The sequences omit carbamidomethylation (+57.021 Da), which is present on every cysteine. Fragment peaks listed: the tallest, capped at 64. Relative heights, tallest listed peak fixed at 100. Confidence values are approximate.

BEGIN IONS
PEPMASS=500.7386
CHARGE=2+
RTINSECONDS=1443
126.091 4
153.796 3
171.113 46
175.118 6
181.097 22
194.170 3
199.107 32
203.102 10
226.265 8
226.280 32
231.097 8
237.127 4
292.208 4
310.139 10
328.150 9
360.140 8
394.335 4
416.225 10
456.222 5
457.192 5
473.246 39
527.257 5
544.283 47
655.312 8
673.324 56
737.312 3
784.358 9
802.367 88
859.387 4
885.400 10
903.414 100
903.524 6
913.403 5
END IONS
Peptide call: PTEEAGPSGR (0.99)
Modifications: none
Molecular formula: C40H65N13O17
Monoisotopic mass: 999.4621 Da
Protein match: Uncharacterized protein (CHLRE_08g368500v5, A8J450)
Residues: 6-15
Termini: one end was not made by the enzyme
Residues the ladder does not order: P7-G9
Ion assignments:
171.11  a_2
175.12  y_1
181.10  b_2-H2O
199.11  b_2
203.10  int TE-CO
231.10  int TE
237.13  y_5^2
310.14  b_3-H2O
328.15  b_3
360.14  int TEE
416.23  y_4
456.22  y_5-NH3
457.19  b_4
473.25  y_5
527.26  y_6-NH3
544.28  y_6
655.31  y_7-H2O
673.32  y_7
784.36  y_8-H2O
802.37  y_8
885.40  y_9-H2O
903.41  y_9

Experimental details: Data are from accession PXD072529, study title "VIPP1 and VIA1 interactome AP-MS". Species listed for the study: Synechocystis sp. PCC 6803 and Chlamydomonas reinhardtii. Conditions of this sample: extract: co-immunoprecipitation eluate, in-gel trypsin digest. Proteins were proteolysed with trypsin. Ions fragmented via HCD.